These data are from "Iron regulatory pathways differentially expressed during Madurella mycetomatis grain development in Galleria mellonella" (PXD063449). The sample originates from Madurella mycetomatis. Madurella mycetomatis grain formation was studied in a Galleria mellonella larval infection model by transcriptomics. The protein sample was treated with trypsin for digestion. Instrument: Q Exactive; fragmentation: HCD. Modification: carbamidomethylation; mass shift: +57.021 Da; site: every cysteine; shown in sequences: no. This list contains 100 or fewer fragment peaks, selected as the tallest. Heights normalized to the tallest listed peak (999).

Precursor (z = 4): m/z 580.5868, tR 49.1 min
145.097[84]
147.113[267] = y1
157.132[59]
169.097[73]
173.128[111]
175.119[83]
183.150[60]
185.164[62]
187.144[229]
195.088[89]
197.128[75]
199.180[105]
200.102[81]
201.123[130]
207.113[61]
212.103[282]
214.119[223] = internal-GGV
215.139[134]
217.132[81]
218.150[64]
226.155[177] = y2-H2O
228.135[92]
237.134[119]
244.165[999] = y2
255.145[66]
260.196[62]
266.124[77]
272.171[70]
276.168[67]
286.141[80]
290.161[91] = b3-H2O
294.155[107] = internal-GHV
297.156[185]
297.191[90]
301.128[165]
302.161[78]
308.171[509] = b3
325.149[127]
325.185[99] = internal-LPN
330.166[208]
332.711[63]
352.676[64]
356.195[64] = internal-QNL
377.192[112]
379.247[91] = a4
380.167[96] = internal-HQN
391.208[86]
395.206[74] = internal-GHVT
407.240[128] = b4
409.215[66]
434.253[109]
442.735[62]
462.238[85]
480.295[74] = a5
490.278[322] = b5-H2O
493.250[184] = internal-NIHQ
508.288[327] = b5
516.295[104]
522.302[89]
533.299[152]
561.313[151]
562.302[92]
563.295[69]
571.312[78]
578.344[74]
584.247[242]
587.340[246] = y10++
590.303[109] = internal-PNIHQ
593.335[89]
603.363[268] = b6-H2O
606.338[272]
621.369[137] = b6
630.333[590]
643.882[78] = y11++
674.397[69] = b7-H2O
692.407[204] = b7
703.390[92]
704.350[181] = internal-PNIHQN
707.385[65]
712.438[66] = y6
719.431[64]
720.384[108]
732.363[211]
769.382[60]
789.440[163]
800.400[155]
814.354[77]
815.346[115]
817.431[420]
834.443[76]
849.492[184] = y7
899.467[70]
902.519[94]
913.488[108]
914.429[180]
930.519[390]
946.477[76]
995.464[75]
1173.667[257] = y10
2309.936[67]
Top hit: LGHVTIAQGGVLPNIHQNLLPK
P(correct): 99%
Mods: none
Theoretical neutral mass: 2318.3223 Da
Error: -1.8 ppm
Cleavages seen: 11 of 21
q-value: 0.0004
From protein: Histone H2A (MMYC01_207310, A0A175VTM6)
Protein positions: 100-121
Organism: Madurella mycetomatis
Neutral mass: 2318.318 Da
Termini: one end was not made by the enzyme
Order not fixed by the main ion series: L1-H3, Q8-V11, P13-I15, Q17-L20